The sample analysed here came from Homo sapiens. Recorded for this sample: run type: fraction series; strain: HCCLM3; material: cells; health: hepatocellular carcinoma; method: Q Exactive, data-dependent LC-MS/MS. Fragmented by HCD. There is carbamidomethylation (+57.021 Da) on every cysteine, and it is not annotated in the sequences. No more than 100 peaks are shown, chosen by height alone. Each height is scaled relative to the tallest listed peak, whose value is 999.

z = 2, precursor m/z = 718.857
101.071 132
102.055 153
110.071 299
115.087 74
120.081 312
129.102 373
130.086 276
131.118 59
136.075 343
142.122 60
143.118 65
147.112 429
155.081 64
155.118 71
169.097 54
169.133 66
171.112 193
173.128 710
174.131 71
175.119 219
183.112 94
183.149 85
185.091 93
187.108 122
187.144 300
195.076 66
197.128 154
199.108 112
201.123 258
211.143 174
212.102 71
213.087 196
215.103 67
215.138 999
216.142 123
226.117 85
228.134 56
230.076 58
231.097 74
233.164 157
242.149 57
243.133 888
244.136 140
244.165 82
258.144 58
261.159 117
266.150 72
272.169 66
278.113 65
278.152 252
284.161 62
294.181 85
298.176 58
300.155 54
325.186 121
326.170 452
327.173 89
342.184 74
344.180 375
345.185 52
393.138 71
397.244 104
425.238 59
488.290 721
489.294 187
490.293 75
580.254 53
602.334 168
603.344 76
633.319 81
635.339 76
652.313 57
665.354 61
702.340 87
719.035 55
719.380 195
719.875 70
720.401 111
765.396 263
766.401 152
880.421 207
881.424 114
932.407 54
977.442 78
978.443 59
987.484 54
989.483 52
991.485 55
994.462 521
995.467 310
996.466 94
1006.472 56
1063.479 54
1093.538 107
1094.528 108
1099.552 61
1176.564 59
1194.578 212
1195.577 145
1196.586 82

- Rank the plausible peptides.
  1. LETVNDYNPLMK (prob. 0.99)

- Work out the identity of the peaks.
  102.055,immonium E
129.102,y1-H2O
130.086,y1-NH3
136.075,immonium Y
147.112,y1
173.128,TV-CO internal
174.131,TV-CO internal 13C
183.112,TV-H2O internal
183.149,PL-CO internal
201.123,TV internal
211.143,PL internal
212.102,NP internal
213.087,ET-H2O internal
215.138,a2
216.142,a2 13C
230.076,ND internal
231.097,ET internal
243.133,b2
244.136,b2 13C
278.113,YN internal
278.152,y2
325.186,NPL internal
326.170,b3-H2O
327.173,b3-H2O 13C
342.184,PLM internal
344.180,b3
345.185,b3 13C
393.138,NDY internal
425.238,b4-H2O
488.290,y4
489.294,y4 13C
490.293,y4 13C2
602.334,y5
603.344,y5 13C
765.396,y6
766.401,y6 13C
880.421,y7
881.424,y7 13C
977.442,y8-NH3
978.443,y8-NH3 13C
994.462,y8
995.467,y8 13C
996.466,y8 13C2
1093.538,y9
1176.564,y10-H2O
1194.578,y10
1195.577,y10 13C
1196.586,y10 13C2

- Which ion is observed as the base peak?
  At m/z 215.138: a2, corresponding to the first 2 residues (LE), charge 1+, minus CO.

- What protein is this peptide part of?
  Cytoplasmic dynein 1 heavy chain 1 (DYNC1H1, Q14204), residues 326 to 337.